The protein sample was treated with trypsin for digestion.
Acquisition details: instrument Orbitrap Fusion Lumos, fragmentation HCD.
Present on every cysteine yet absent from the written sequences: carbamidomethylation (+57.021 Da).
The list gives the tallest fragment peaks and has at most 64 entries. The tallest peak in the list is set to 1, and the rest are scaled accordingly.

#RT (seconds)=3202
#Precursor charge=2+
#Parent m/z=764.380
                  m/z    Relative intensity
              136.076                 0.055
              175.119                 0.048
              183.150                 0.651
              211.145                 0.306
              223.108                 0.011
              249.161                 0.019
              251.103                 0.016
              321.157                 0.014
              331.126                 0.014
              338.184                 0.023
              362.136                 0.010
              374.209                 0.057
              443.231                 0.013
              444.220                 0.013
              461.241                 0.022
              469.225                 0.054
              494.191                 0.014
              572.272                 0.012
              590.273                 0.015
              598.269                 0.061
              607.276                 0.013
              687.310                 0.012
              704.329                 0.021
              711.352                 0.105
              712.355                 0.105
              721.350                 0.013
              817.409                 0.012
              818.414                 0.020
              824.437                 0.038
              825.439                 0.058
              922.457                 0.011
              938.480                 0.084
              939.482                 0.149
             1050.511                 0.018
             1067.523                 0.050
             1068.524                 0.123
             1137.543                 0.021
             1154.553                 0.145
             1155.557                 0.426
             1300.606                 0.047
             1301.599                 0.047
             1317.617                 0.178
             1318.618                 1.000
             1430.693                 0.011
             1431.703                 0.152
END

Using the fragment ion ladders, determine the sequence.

Precursor m/z 764.380 at 2+ works out to 1526.745 Da neutral mass.

Reading the y ions from the C-terminus, with water plus a proton (19.018) as the start:
y1 175.119: +156.101 = R
y2 338.184: +163.065 = Y
y3 469.225: +131.041 = M
y4 598.269: +129.044 = E
y5 711.352: +113.083 = L/I
y6 824.437: +113.085 = L/I
y7 938.480: +114.043 = N
y8 1067.523: +129.043 = E
y9 1154.553: +87.030 = S
y10 1317.617: +163.064 = Y
y11 1430.693: +113.076 = L/I
Delta mass, final y ion to intact peptide (MH+): 97.06 = P

b series, read from the N-terminus, beginning at a proton (1.007):
b2 211.145: +210.138 = maybe L/I + P; order not shown
b3 374.209: +163.064 = Y
b4 461.241: +87.032 = S
b6 704.329: +243.088 = maybe D + Q, or E + N, or G + W; order not shown
b7 817.409: +113.080 = L/I

The match is PIYSENIIEMYR (calculated mass 1526.744 Da). Note that the steps do not separate L from I.

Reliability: 0.99
Fragment matches: a2 (183.15); b2 (211.15); y10 (1317.62); y9 (1154.55); y5 (711.35); y7 (938.48); y4 (598.27); b3 (374.21); imm(Y) (136.08); y3 (469.23); y8 (1067.52); y1 (175.12); y6 (824.44); y2 (338.18); b4 (461.24); b6 (704.33); internal-YS (251.10); internal-SEN (331.13); y2-NH3 (321.16); internal-YSEN (494.19); b4-H2O (443.23); b5-H2O (572.27); b7 (817.41); y11 (1430.69); internal-YS-CO (223.11)